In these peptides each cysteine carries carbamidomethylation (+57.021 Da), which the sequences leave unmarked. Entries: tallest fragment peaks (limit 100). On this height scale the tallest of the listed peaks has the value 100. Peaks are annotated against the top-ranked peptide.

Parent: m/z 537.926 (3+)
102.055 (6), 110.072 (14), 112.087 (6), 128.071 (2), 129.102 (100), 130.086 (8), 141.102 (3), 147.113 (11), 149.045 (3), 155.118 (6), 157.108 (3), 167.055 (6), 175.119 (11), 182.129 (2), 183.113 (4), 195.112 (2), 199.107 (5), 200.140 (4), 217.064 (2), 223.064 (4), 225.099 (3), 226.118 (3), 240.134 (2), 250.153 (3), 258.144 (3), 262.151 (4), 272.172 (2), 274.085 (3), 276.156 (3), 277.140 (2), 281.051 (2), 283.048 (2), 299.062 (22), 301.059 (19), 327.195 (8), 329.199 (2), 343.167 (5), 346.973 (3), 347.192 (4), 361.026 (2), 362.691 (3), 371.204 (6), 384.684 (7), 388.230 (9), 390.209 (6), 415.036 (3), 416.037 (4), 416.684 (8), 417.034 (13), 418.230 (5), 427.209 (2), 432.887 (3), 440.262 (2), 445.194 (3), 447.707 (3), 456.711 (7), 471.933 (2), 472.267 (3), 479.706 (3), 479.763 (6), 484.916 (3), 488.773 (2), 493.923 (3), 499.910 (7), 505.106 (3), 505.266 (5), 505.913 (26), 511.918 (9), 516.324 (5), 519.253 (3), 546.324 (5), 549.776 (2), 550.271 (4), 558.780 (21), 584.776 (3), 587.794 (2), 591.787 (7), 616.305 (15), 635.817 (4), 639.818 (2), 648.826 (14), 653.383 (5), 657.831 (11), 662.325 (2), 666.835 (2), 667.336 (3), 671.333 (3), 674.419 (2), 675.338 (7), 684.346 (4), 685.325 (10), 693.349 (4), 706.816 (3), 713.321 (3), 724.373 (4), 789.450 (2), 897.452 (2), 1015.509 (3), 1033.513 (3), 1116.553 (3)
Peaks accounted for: 147.11 = y1 +K, 276.16 = y2 +E, 347.19 = y3 +A, 418.23 = y4 +A, 546.32 = y5 +K, 674.42 = y6 +K, 789.45 = y7 +D, 1033.51 = y9 +DE, 706.82 = y12²⁺ +PTT(+79.97), 200.14 = b2 +KA, 129.10 = y1-H2O, 130.09 = y1-NH3, 258.14 = y2-H2O, 329.20 = y6-NH3²⁺, 1015.51 = y9-H2O, 1116.55 = y10-H3PO4, 558.78 = y10-H3PO4²⁺, 657.83 = y12-H3PO4²⁺, 693.35 = y13-H3PO4²⁺, 182.13 = b2-H2O, 183.11 = b2-NH3, 684.35 = b13-H3PO4²⁺, 505.27 = precursor-H3PO4³⁺, 102.06 = immonium E
Proposed peptide: KAPTT(+79.97)DEDKKAAEK
Probability: 0.90
Other possibilities: KAPT(+79.97)TDEDKKAAEK (0.10)
The fragments leave the site open.
PTMs: phosphorylation on T5
Molecular formula: C64H111N18O28P
Calculated mass: 1610.7553 Da
Explained intensity: 35%
Precursor neutral mass: 1610.756 Da
Order not shown by the fragments: K1-A2, P3-T5, D6-E7

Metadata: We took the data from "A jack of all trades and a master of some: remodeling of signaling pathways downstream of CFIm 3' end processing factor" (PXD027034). Sample origin: Homo sapiens. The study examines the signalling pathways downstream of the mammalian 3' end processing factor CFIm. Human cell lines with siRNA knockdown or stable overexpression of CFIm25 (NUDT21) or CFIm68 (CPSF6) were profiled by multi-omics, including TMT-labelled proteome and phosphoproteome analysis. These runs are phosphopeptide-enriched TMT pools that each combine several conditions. Sample conditions: material: cultured cells (cell line). The instrument used was Q Exactive HF.